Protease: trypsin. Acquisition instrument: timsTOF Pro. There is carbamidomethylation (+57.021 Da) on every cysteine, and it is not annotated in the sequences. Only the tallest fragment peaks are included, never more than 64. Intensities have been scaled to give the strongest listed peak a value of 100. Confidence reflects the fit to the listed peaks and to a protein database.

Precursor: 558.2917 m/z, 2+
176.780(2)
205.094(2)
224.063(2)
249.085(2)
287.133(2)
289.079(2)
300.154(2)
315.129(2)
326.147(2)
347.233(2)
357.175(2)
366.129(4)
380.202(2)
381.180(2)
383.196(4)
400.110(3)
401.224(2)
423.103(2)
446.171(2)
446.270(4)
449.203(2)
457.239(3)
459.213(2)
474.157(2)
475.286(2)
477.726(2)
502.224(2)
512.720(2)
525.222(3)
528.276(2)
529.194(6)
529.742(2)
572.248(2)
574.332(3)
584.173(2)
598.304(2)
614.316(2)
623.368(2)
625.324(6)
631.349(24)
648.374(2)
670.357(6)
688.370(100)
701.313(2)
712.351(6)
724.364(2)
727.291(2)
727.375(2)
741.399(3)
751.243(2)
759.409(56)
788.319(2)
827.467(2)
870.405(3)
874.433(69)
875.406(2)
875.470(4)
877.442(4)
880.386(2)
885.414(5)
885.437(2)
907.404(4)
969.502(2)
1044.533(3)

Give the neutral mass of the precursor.
1114.569 Da, the result of (m/z minus 1.00728) times 2.

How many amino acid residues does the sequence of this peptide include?
Length: 12 residues.

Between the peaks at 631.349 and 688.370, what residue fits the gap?
It works out to 57.021, which fits glycine (G) (residue mass 57.021).

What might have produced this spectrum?
- AGLDAGGQSALR | 99%

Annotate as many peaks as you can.
688.370  y7
874.433  y9
759.409  y8
631.349  y6
670.357  y7-H2O
446.270  y4
574.332  y5
741.399  y8-H2O
1044.533  y11
357.175  b4
969.502  y10-H2O
300.154  int LDA
287.133  int QSA

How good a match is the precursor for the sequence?
The error is -3.8 ppm relative to the theoretical m/z of 558.2938.

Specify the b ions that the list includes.
b4.